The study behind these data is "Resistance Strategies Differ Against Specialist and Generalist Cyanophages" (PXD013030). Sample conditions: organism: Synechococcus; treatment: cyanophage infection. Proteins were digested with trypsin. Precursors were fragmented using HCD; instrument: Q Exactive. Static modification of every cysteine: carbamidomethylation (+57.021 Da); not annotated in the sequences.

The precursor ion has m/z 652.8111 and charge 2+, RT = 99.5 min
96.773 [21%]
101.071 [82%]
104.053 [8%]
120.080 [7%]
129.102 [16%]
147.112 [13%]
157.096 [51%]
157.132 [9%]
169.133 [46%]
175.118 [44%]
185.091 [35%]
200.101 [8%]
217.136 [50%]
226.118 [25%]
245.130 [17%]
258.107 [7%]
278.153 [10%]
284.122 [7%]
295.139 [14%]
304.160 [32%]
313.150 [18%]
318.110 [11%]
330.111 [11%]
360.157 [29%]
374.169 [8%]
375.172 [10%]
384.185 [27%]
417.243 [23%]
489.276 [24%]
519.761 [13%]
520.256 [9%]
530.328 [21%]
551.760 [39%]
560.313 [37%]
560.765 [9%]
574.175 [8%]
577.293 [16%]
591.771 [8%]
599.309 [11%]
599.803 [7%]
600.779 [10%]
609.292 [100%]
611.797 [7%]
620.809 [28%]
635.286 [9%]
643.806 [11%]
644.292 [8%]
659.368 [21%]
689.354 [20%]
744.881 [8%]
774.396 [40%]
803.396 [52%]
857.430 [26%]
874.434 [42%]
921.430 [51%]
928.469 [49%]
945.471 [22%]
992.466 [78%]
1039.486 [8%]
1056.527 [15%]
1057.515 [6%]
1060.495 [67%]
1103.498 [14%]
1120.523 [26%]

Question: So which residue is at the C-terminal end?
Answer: That is arginine (R).

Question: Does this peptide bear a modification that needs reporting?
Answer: No modifications to list.

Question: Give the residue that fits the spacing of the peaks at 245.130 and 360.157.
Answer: Difference 115.027, in line with aspartate (D) (residue mass 115.027).

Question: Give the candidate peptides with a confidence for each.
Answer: LMDAANEAGSAVR
Certainty: 0.90

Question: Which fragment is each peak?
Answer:
1060.495 y11
803.396 y8
217.136 a2
175.118 y1
874.434 y9
560.313 y6
360.157 b3
489.276 y5
945.471 y10
689.354 y7
245.130 b2
643.806 p-H2O^2
318.110 internal MDA
104.053 imm M
258.107 internal DAA

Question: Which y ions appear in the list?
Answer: y1, y5, y6, y7, y8, y9, y10 and y11.